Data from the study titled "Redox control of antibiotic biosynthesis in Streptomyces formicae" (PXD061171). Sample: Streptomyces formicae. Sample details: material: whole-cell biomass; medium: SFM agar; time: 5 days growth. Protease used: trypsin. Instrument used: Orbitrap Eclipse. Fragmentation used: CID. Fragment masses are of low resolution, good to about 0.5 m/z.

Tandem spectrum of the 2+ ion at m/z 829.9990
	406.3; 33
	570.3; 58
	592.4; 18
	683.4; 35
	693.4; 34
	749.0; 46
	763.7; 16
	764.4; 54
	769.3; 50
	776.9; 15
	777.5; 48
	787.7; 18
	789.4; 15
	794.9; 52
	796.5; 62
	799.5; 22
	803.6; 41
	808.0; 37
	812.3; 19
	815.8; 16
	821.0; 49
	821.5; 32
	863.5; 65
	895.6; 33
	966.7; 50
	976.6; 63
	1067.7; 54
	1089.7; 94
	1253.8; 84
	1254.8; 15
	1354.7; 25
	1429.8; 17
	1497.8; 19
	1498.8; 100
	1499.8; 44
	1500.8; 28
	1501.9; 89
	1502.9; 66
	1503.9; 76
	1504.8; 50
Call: [TMTpro]-TWTAVILPQAVR
Confidence: almost certain
Bonds covered: 7 of 11
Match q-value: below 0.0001
Observed mass: 1657.983 Da
Peaks accounted for: b7 1089.7, y11 1253.8, b5 863.5, b6 976.6, y7 796.5, y5 570.3, y10 1067.7, b4 764.4, y9 966.7, prec-H2O 2+ 821.0, y6 683.4, b3 693.4, y8 895.6, b1 406.3, b2 592.4, y11 iso1 1254.8